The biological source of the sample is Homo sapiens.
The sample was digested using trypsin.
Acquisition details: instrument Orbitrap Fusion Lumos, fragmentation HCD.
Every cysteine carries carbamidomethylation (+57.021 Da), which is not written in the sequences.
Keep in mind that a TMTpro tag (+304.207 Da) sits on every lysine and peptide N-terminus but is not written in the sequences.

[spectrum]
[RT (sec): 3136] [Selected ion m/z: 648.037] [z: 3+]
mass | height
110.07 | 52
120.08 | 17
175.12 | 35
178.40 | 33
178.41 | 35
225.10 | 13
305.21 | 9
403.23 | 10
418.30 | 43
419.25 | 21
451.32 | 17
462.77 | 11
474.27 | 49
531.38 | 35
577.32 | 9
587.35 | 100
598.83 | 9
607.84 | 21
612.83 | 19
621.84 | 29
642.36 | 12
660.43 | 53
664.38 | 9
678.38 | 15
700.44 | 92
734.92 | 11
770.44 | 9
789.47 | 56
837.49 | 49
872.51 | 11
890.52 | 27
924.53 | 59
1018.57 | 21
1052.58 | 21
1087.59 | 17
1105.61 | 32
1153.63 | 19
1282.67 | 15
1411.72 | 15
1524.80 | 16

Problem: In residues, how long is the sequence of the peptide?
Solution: Its length is 14 residues.

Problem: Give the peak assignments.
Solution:
- 587.35: y5
- 700.44: y6
- 924.53: y8
- 789.47: b4
- 660.43: b3
- 110.07: imm(H)
- 474.27: y4
- 837.49: y7
- 418.30: b1
- 531.38: b2
- 175.12: y1
- 1105.61: b7
- 621.84: b8^2
- 890.52: b5
- 1018.57: b6
- 1052.58: y9
- 419.25: y7^2
- 1153.63: y10
- 612.83: b8-H2O^2
- 1087.59: b7-H2O
- 1524.80: y13
- 678.38: b9^2
- 1282.67: y11
- 1411.72: y12
- 225.10: int. SH
- 642.36: precursor-NH3^3
- 872.51: b5-H2O
- 462.77: y8^2
- 734.92: b10^2
- 403.23: y3
- 770.44: b11^2
- 577.32: y10^2
- 305.21: tag ion

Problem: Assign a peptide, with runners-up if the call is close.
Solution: ILEETQSHLIAVER
Estimated confidence: 99%

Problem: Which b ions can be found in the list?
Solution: b1, b2, b3, b4, b5, b6, b7, b8, b9, b10 and b11.

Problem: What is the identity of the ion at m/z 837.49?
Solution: m/z 837.49 corresponds to y7, i.e. the last 7 residues (HLIAVER), charge 1+.

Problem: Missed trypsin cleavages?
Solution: None.

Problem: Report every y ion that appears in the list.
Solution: y1, y3, y4, y5, y6, y7, y8, y9, y10, y11, y12 and y13.